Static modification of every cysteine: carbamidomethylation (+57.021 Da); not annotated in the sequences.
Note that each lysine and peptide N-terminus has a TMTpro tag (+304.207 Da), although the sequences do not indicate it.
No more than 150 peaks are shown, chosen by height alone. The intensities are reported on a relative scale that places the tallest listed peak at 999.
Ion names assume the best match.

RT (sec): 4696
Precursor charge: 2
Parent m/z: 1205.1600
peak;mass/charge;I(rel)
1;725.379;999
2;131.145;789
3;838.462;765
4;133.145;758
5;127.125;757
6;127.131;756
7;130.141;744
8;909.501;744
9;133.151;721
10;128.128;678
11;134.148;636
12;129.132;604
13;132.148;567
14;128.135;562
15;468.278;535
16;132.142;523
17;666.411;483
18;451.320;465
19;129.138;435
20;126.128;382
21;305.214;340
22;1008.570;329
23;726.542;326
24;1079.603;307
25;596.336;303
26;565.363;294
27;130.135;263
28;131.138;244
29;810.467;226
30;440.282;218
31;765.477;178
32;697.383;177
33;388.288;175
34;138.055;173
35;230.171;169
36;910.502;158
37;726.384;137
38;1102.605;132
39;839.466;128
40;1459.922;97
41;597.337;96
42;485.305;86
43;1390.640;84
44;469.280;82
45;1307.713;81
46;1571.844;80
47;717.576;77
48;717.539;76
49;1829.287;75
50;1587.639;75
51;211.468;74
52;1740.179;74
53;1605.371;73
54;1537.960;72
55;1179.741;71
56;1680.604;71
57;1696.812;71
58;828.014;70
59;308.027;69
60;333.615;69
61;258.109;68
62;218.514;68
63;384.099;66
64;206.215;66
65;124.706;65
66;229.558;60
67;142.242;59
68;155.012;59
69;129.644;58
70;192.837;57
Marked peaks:
| m/z | ion |
|---|---|
| 451.32 | y1 |
| 565.36 | y2 |
| 666.41 | y3 |
| 765.48 | y4 |
| 1102.61 | y7 |
| 468.28 | b1 |
| 596.34 | b2 |
| 725.38 | b3 |
| 838.46 | b4 |
| 909.50 | b5 |
| 1008.57 | b6 |
| 1079.60 | b7 |
| 1307.71 | b9 |
| 440.28 | a1 |
| 697.38 | a3 |
| 810.47 | a4 |
| 258.11 | int QE |
| 305.21 | intact tag |
| 126.13 | reporter |
| 127.13 | reporter |
| 127.13 | reporter |
| 128.13 | reporter |
| 128.14 | reporter |
| 129.13 | reporter |
| 129.14 | reporter |
| 130.14 | reporter |
| 130.14 | reporter |
| 131.14 | reporter |
| 131.15 | reporter |
| 132.14 | reporter |
| 132.15 | reporter |
| 133.15 | reporter |
| 133.15 | reporter |
| 134.15 | reporter |
| 469.28 | b1 isotope |
| 597.34 | b2 isotope |
| 726.38 | b3 isotope |
| 839.47 | b4 isotope |
| 910.50 | b5 isotope |
Proposed sequence: YQELAVALDSSYVTNK
Confidence in the match: very strong
Modifications: only the fixed ones | Elemental formula: C96[13C]14H175N21[15N]4O34 | Calculated mass: 2408.3084 Da | Precursor error: -1.2 ppm | Matched intensity: 86% | Backbone bonds with an ion: 12 of 15 | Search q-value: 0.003 | Taxon: Rattus norvegicus | Neutral mass: 2408.305 Da | Residues whose order the peaks leave open: L8-D9, S10-Y12

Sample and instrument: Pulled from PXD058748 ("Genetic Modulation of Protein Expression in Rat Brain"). This sample is of Rattus norvegicus origin. Experimental condition: material: whole brain. Protease: trypsin. The instrument was Orbitrap Fusion, and the fragmentation method was HCD.